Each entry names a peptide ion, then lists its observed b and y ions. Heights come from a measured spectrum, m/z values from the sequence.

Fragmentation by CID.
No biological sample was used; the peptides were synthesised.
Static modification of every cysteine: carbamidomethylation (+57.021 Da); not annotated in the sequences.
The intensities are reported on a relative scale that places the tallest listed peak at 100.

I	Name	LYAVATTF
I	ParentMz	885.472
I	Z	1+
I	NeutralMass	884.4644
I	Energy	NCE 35
MZ	rel_int	ion
277.155	5	b2
348.192	19	b3
368.182	2	y3
439.219	14	y4
447.260	23	b4
518.297	51	b5
538.287	26	y5
609.324	16	y6
619.345	65	b6
720.393	100	b7
772.388	2	y7

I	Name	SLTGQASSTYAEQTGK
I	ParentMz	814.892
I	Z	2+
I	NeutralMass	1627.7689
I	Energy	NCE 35
MZ	rel_int	ion
302.171	4	b3
305.182	9	y3
359.193	2	b4
433.241	14	y4
487.251	9	b5
558.288	17	b6
562.283	23	y5
633.320	39	y6
635.799	3	y12++
645.320	7	b7
664.310	11	y13++
714.834	76	y14++
732.352	5	b8
771.376	3	y15++
796.384	66	y7
833.400	4	b9
897.431	32	y8
984.463	51	y9
996.463	10	b10
1067.500	6	b11
1071.495	100	y10
1142.532	76	y11
1196.543	11	b12
1270.591	10	y12
1324.602	11	b13
1327.612	17	y13
1425.649	9	b14
1428.660	6	y14
1482.671	1	b15

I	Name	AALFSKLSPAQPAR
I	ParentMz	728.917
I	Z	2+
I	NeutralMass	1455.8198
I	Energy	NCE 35
MZ	rel_int	ion
256.166	9	b3
343.209	24	y3
363.698	4	y7++
366.226	1	b7++
403.234	6	b4
458.269	3	b9++
471.267	5	y4
484.288	4	y9++
490.266	10	b5
493.787	2	b10++
527.804	10	y10++
542.305	6	y5
601.338	22	y11++
618.361	10	b6
639.357	84	y6
641.861	2	b13++
657.880	16	y12++
693.399	5	y13++
818.477	33	b8
839.473	100	y8
967.568	25	y9
986.567	2	b10
1054.600	29	y10
1114.625	17	b11
1201.669	7	y11
1282.715	3	b13

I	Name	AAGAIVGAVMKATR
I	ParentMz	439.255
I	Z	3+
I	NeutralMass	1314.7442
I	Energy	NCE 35
MZ	rel_int	ion
143.081	6	b2
200.103	4	b3
271.140	8	b4
384.224	10	b5
417.237	21	y8++
466.771	41	y9++
483.293	5	b6
485.281	1	b11++
523.313	39	y10++
558.832	6	y11++
587.342	100	y12++
622.861	9	y13++